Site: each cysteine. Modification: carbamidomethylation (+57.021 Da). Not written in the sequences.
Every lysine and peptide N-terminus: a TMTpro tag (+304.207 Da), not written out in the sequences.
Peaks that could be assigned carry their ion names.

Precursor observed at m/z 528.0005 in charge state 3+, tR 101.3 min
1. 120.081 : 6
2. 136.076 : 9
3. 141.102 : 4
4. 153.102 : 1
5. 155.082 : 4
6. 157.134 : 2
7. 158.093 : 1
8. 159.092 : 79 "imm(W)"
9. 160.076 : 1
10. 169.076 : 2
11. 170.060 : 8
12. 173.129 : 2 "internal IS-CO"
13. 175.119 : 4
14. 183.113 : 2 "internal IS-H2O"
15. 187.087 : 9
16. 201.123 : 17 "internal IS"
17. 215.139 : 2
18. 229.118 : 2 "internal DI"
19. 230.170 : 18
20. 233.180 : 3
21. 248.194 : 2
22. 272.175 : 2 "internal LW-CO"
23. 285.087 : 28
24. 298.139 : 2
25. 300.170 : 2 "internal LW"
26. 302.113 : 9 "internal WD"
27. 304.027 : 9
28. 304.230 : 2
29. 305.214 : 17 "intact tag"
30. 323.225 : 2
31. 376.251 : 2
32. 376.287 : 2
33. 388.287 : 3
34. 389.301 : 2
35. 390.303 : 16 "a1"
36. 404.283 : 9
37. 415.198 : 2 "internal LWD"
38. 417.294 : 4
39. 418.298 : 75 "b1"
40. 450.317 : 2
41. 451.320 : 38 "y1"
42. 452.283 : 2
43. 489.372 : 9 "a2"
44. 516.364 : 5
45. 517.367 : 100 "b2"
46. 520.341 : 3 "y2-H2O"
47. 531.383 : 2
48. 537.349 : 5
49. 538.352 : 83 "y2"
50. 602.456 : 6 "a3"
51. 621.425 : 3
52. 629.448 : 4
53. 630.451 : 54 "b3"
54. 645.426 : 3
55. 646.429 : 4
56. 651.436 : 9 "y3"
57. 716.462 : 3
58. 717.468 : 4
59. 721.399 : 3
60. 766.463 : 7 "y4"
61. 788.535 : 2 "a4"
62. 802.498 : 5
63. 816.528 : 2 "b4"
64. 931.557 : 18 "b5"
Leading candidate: LVLWDISK, probability 0.99
PTMs: only the fixed ones; Explained intensity: 75%; Cleavages seen: 7 of 7; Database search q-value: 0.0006; Source protein: 17-beta-hydroxysteroid dehydrogenase 13 (Hsd17b13, Q5M875); Location: 63-70; Stretches of unproven order: none

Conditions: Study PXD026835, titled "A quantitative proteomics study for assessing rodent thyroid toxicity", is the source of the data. Source organism: Rattus norvegicus. Proteolytic enzyme: trypsin. The measurements used Q Exactive HF as the mass spectrometer and HCD for fragmentation.